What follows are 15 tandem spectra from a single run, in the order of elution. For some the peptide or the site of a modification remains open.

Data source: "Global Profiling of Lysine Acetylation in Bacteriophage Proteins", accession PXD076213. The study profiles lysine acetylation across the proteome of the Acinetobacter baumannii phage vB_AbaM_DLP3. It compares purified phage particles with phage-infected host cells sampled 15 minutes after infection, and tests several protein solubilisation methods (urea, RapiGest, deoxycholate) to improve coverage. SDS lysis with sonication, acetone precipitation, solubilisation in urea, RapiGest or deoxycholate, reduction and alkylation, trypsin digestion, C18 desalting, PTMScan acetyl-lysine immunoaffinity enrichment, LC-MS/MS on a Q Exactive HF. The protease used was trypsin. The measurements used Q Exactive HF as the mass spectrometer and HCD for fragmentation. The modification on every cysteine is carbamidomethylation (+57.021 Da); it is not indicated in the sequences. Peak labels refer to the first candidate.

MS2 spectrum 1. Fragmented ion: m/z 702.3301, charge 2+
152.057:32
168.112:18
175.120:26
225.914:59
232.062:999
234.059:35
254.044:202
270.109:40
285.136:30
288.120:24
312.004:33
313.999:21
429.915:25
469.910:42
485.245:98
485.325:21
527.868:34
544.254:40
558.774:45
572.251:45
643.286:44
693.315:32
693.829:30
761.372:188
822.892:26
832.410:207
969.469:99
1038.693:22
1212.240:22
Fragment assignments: 832.41 y9 | 761.37 y8 | 969.47 y10 | 485.25 y10^2 | 572.25 b5 | 558.77 y11^2 | 643.29 b6 | 544.25 a5 | 270.11 b3-H2O | 693.32 precursor-H2O^2 | 175.12 y1 | 288.12 b3
Plausible peptides:
* GTEFHAGANVGMGR 90%
Chemical formula: C58H90N20O19S

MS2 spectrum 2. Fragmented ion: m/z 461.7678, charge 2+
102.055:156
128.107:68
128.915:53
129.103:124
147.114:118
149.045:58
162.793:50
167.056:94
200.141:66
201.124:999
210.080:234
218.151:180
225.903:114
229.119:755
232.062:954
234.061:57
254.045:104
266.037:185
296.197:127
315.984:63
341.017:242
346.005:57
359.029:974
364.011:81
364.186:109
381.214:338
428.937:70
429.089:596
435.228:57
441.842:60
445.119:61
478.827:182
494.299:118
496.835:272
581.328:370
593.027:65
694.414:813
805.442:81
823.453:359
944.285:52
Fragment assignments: 201.12 a2 | 694.41 y6 | 229.12 b2 | 581.33 y5 | 823.45 y7 | 381.21 y3 | 218.15 y2 | 102.06 imm. E | 129.10 y1-H2O | 494.30 y4 | 147.11 y1 | 364.19 y3-NH3 | 805.44 y7-H2O | 200.14 y2-H2O | 435.23 int. SIYA
Plausible peptides:
* VEISIYAK 99%
Chemical formula: C43H71N9O13

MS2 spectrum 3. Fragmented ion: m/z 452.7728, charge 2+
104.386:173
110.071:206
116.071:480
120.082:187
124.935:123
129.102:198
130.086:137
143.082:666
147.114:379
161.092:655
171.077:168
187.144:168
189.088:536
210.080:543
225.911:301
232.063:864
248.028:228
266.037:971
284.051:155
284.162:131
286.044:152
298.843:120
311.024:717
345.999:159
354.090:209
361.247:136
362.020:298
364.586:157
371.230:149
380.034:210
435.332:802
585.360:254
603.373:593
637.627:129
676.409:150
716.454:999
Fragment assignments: 716.45 y6 | 161.09 a2 | 603.37 y5 | 189.09 b2 | 147.11 y1 | 585.36 y5-H2O | 129.10 y1-H2O | 171.08 b2-H2O | 130.09 y1-NH3 | 284.16 b3-H2O
Plausible peptides:
* TSITELLK 45%
* TSLTELIK 45%

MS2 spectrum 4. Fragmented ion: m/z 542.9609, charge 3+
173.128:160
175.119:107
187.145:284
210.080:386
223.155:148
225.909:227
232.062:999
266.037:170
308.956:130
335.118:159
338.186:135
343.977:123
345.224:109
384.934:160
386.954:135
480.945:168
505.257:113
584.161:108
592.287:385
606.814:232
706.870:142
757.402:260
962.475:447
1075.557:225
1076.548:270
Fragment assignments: 962.48 y8 | 592.29 y5 | 187.15 a2 | 757.40 y13^2 | 606.81 y10^2 | 1075.56 y9 | 706.87 y12^2 | 338.19 int. SIH | 505.26 y4 | 345.22 y3 | 175.12 y1
Plausible peptides:
* LTSIHIQELSCVAR 99%
Chemical formula: C69H119N21O22S

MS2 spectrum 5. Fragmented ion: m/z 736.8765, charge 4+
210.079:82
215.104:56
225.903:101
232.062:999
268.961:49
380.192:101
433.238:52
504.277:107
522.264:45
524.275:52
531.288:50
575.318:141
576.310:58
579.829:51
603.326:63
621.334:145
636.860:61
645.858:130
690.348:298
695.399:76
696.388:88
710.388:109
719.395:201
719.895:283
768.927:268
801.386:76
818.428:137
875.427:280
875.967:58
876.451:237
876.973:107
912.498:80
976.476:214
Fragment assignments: 690.35 y7 | 719.90 b13^2+i | 875.43 y9 | 768.93 b14^2 | 976.48 y10 | 719.40 b13^2 | 621.33 b6 | 575.32 y6 | 645.86 b12^2 | 710.39 b13-H2O^2 | 504.28 y5 | 380.19 b3 | 801.39 y8-NH3 | 603.33 b6-H2O | 636.86 b12-H2O^2 | 875.97 b16^2 | 215.10 int. VD | 433.24 y4 | 522.26 b5
Plausible peptides:
* ELHAAVKPTETLFVVDAM[Oxidation]TGQDAANTAK 90%
Chemical formula: C127H206N34O44S

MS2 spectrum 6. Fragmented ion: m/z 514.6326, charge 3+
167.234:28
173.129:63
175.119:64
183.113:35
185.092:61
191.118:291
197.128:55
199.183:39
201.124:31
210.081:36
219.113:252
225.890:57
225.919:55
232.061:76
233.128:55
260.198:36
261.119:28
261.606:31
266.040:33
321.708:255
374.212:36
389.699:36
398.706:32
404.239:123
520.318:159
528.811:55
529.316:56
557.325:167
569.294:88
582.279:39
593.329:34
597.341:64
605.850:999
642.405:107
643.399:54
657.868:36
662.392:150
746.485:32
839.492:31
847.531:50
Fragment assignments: 605.85 y11^2 | 191.12 a2 | 321.71 y5^2 | 219.11 b2 | 557.33 y10^2 | 662.39 y12^2 | 404.24 y11^3 | 642.41 y5 | 569.29 int. PGSLVD | 597.34 y11-NH3^2 | 175.12 y1 | 173.13 int. SL-CO | 529.32 y9^2+i | 528.81 y9^2 | 183.11 int. SL-H2O | 201.12 int. SL
Plausible peptides:
* AFLPGSLVDTRPIR 90%
Chemical formula: C70H116N20O19

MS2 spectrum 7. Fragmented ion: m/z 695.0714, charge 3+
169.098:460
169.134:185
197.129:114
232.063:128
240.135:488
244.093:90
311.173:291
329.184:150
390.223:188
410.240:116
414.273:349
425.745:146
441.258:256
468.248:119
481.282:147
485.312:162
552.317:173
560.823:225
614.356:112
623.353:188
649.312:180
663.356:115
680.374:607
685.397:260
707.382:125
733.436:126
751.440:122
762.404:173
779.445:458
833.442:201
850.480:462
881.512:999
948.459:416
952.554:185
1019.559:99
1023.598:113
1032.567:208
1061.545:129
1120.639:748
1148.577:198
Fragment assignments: 881.51 y9 | 1120.64 y12 | 680.37 b8 | 240.14 int. PAA | 850.48 b10 | 169.10 int. PA | 779.45 b9 | 414.27 y4 | 311.17 b3 | 685.40 y7 | 441.26 y9^2 | 560.82 y12^2 | 833.44 b10-NH3 | 623.35 b7 | 169.13 int. PV-CO | 952.55 y10 | 552.32 b6 | 485.31 y5 | 481.28 b5 | 468.25 int. PVAEA | 410.24 b4 | 663.36 b8-NH3 | 197.13 int. PV | 1023.60 y11 | 614.36 y6
Plausible peptides:
* NPVVAAAGVALPAAPVAEAPVAK 99%
Chemical formula: C95H159N25O27

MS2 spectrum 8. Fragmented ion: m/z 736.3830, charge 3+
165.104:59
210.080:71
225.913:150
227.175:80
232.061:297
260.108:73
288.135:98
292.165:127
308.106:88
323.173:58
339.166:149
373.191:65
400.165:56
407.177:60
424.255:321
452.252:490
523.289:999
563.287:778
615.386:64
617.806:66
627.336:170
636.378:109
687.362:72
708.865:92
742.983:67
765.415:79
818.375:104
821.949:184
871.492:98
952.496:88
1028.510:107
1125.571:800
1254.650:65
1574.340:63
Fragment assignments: 523.29 int. PPLSQ | 1125.57 y10 | 563.29 y10^2 | 821.95 y14^2 | 627.34 y11^2 | 292.17 int. YK | 1028.51 y9 | 818.38 y7 | 871.49 y15^2 | 288.14 b3-H2O | 708.87 y12^2 | 308.11 int. FC | 952.50 b17^2 | 227.18 int. LL | 765.42 y13^2 | 260.11 int. CV | 373.19 int. CVL | 407.18 int. FCV
Plausible peptides:
* ASFCVLLYKPPLSQNGQER 99%
Chemical formula: C98H155N27O29S

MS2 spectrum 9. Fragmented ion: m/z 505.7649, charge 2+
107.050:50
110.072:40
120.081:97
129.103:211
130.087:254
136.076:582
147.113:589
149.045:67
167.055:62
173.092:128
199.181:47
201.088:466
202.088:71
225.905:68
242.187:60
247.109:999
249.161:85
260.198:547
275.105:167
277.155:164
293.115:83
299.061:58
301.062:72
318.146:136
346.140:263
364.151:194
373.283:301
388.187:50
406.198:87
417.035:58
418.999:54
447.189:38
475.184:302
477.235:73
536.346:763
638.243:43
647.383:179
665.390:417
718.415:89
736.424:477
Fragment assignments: 247.11 a2 | 536.35 y4 | 147.11 y1 | 136.08 imm. Y | 260.20 y2 | 736.42 y6 | 201.09 int. AE | 665.39 y5 | 475.18 b4 | 373.28 y3 | 346.14 b3 | 130.09 y1-NH3 | 129.10 y1-H2O | 364.15 int. YAE | 647.38 y5-H2O | 275.11 b2 | 277.16 int. YL | 318.15 a3 | 173.09 int. AE-CO | 718.42 y6-H2O | 406.20 int. EYL | 249.16 int. YL-CO | 293.12 int. EY | 477.24 int. AEYL | 242.19 y2-H2O | 388.19 int. EYL-H2O | 638.24 b5 | 447.19 a4
Plausible peptides:
* [Gln->pyro-Glu]-QYAEYLLK 99%
Chemical formula: C49H71N9O14

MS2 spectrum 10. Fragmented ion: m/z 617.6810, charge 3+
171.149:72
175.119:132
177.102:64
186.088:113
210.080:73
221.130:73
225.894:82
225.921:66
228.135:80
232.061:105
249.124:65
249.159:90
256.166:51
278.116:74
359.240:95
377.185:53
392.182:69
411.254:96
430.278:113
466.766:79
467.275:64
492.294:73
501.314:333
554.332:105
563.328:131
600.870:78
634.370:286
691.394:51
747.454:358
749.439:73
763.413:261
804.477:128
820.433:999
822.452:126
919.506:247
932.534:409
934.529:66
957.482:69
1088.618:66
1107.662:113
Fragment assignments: 820.43 y8 | 932.53 b10 | 747.45 b8 | 501.31 y5 | 634.37 b7 | 763.41 y7 | 919.51 y9 | 175.12 y1 | 563.33 b6 | 804.48 b9 | 430.28 y4 | 186.09 int. GQ | 359.24 y3 | 228.14 int. QV | 466.77 b10^2 | 492.29 b5 | 1088.62 b12 | 256.17 int. AAI
Plausible peptides:
* AGIIHAAIGQVGFDAAAIR 99%
Chemical formula: C83H135N25O23

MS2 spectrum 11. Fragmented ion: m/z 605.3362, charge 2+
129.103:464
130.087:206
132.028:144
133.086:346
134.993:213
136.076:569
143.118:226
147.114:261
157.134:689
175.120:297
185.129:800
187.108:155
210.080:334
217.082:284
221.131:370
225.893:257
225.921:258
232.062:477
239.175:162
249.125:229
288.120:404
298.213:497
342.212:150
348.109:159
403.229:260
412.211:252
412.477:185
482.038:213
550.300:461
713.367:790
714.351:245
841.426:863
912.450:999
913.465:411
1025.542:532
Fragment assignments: 912.45 y7 | 841.43 y6 | 185.13 b2 | 713.37 y5 | 157.13 a2 | 136.08 imm. Y | 1025.54 y8 | 298.21 b3 | 550.30 y4 | 175.12 y1 | 403.23 y3 | 412.21 y6-H2O^2
Plausible peptides:
* LALAQYFVER 99%
Chemical formula: C57H88N14O15

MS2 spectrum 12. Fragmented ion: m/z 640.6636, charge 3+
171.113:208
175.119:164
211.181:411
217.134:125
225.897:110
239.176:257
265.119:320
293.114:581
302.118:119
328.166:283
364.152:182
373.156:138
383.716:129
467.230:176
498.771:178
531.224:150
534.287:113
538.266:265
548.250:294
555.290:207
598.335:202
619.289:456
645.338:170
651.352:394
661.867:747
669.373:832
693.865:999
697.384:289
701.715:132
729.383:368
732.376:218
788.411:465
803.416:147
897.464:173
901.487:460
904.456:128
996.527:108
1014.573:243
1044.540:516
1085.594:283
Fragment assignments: 693.87 y12^2 | 661.87 y12-CH4SO^2 | 788.41 y6 | 901.49 y7 | 651.35 y5 | 729.38 y13^2 | 697.38 y13-CH4SO^2 | 1085.59 y9 | 538.27 y4 | 1014.57 y8 | 171.11 b2 | 364.15 int. YEA | 467.23 y3 | 645.34 y11^2 | 175.12 y1 | 373.16 int. APGM[Oxidation] | 302.12 int. PGM[Oxidation]
Plausible peptides:
* GIYEAPGM[Oxidation]ALLHIAYER 99%
Chemical formula: C87H134N22O25S

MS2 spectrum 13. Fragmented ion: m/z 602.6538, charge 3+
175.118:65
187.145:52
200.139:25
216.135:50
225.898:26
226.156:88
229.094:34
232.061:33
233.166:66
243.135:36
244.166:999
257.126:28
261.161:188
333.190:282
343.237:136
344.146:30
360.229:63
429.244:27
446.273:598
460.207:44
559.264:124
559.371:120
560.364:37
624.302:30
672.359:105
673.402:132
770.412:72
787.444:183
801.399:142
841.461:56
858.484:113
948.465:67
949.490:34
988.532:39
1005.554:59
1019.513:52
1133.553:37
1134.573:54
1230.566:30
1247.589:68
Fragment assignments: 446.27 y4 | 333.19 y3 | 787.44 y7 | 801.40 b7 | 673.40 y6 | 858.48 y8 | 672.36 b6 | 770.41 y7-NH3 | 1247.59 b11 | 948.47 b8 | 175.12 y1 | 1005.55 y9 | 841.46 y8-NH3 | 1019.51 b9 | 216.14 b2 | 460.21 b4 | 988.53 y9-NH3 | 1133.55 b10 | 243.14 int. IE | 229.09 int. NN | 1230.57 b11-NH3 | 344.15 int. EDV | 624.30 b11^2 | 429.24 y4-NH3
Plausible peptides:
* SKEDVIEFANNIIGTR 99%
Chemical formula: C78H128N22O27

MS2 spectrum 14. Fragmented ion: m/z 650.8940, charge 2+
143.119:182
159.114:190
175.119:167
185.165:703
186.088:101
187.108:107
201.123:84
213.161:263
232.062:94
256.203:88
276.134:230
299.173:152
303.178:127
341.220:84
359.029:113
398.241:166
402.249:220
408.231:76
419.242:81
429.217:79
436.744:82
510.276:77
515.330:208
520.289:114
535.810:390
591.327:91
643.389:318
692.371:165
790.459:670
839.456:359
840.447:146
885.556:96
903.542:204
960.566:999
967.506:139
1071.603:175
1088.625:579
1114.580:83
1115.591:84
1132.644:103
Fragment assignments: 960.57 y8 | 185.17 a2 | 790.46 y6 | 1088.63 y9 | 643.39 y5 | 213.16 b2 | 276.13 int. FQ | 402.25 y3 | 515.33 y4 | 903.54 y7 | 1071.60 y9-NH3 | 175.12 y1 | 398.24 b4 | 299.17 int. IQG | 303.18 y2 | 186.09 int. QG | 341.22 b3
Plausible peptides:
* VIQGLFQIVQR 99%
Chemical formula: C60H101N17O15

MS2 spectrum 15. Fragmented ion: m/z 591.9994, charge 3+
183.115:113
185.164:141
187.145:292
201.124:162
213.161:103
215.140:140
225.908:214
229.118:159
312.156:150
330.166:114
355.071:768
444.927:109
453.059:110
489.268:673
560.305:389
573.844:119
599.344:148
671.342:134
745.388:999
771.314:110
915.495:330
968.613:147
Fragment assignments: 745.39 y8 | 489.27 y5 | 560.31 y6 | 915.50 y10 | 187.15 int. TL-CO | 201.12 a2 | 229.12 b2 | 312.16 b3-H2O | 599.34 b6 | 185.16 int. LV-CO | 215.14 int. TL | 671.34 y7-NH3 | 330.17 b3 | 213.16 int. LV
Plausible peptides:
* LDTLVGIFGIGQAPTGSK 90%
Chemical formula: C80H132N20O25